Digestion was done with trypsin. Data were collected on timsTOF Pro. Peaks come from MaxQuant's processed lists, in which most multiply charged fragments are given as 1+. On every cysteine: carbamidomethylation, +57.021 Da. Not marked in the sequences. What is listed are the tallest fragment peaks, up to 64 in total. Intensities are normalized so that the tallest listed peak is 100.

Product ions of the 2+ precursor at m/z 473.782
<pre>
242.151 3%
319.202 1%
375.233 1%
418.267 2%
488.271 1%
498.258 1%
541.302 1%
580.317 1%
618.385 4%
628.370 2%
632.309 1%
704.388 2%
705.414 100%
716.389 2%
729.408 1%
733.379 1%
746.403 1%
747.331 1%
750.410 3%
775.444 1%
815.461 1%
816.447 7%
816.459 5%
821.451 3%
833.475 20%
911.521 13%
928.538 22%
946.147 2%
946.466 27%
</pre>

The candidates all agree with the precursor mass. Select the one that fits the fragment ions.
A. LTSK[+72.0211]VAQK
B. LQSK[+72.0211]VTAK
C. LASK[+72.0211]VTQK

Candidate B. Matched b and y fragment ions: 1 for A, 8 for B and 1 for C.

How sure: strong
Assigned peaks: 319.202 (y3+) | 418.267 (y4+) | 618.385 (y5+) | 705.414 (y6+) | 833.475 (y7+) | 242.151 (b2+) | 628.370 (b5+) | 729.408 (b6+) | 815.461 (y7-H2O+) | 816.447 (y7-NH3+) | 488.271 (internal SK[+72.0211]VT)